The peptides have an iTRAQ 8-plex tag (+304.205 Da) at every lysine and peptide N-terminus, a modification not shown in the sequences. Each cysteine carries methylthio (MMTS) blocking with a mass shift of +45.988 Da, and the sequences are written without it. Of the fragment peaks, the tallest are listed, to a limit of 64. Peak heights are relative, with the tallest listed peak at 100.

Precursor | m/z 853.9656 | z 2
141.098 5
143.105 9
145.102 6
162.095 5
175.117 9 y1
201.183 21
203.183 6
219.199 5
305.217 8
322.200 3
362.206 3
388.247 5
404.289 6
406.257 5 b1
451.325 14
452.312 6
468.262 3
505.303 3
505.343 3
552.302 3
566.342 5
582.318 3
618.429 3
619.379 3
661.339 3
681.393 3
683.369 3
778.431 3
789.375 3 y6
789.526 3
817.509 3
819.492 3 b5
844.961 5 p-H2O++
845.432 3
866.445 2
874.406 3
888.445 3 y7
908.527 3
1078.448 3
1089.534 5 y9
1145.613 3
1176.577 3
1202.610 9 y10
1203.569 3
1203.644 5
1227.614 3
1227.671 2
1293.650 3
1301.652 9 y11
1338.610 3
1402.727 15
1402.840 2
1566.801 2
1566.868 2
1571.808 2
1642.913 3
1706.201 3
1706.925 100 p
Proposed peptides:
#1 TVLSNVQEELDR, probability 0.90
PTMs: only the fixed ones; Elemental formula: C65[13C]7H123N20[15N]O26; Mass error: +0.8 ppm; Share of listed intensity explained: 41%; Bonds covered: 6 of 11; Order not shown by the fragments: S4-N5, Q7-D11

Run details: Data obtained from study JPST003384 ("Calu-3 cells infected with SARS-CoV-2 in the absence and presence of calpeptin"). The sample was taken from Homo sapiens. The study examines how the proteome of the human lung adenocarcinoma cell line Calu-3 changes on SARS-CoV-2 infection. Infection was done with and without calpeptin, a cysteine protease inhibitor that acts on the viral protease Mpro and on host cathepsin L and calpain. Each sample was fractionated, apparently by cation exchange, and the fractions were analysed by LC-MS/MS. The proteins underwent trypsin digestion. Spectrometer: TripleTOF 5600.